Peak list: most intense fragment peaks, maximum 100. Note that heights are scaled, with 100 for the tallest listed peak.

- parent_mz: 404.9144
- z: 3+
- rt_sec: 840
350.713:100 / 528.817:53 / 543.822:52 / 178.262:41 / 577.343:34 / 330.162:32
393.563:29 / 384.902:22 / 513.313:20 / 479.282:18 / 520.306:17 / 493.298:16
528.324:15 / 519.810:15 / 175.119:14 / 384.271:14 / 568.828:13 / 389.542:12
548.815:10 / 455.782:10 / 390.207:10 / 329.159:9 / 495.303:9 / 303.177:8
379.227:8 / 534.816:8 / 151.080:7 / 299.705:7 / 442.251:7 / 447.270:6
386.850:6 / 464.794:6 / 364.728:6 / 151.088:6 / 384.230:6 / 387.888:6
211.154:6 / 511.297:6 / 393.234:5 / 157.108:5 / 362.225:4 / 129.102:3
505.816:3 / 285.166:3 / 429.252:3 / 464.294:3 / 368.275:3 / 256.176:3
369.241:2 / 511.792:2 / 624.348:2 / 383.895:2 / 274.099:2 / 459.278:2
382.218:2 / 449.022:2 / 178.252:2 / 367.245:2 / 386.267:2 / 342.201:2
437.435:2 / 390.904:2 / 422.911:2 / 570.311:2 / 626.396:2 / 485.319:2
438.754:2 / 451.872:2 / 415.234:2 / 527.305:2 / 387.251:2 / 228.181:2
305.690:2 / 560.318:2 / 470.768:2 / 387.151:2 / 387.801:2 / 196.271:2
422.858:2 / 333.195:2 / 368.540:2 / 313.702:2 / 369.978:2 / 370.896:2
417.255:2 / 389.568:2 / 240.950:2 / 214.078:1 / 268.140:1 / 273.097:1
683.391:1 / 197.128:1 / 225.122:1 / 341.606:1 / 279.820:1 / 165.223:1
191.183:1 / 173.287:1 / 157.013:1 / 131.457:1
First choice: RVKELQRQR (confidence 99%)
Modified residues: none
Formula: C50H93N21O14
Monoisotopic mass: 1211.7211 Da
Mass error: +0.2 ppm
Bond coverage: 8 of 8
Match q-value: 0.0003
Taxon: Homo sapiens
Peak assignments: 157.11 = y1-H2O | 175.12 = y1 | 228.18 = a2 | 256.18 = b2 | 285.17 = y2-H2O | 303.18 = y2 | 313.70 = b5^2 | 342.20 = y5-NH3^2 | 350.71 = y5^2 | 367.25 = b3-NH3 | 384.27 = b3 | 415.23 = y6^2 | 442.25 = y3-NH3 | 447.27 = b7-NH3^2 | 455.78 = b7^2 | 459.28 = y3 | 470.77 = y7-NH3^2 | 479.28 = y7^2 | 485.32 = a4 | 495.30 = b4-H2O | 511.30 = b8-NH3^2 | 513.31 = b4 | 519.81 = b8^2 | 520.31 = y8-NH3^2 | 528.82 = y8^2 | 570.31 = y4-NH3 | 626.40 = b5 | 683.39 = y5-NH3

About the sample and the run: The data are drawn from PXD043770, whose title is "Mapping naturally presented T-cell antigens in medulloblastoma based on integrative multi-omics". The origin of the sample is Homo sapiens. Experimental condition: material: brain tumor tissue; clinical group: medulloblastoma; extract: HLA class I immunoprecipitation (W6/32). No digest: the peptides were measured without adding a protease. Setup: Orbitrap Fusion Lumos, CID.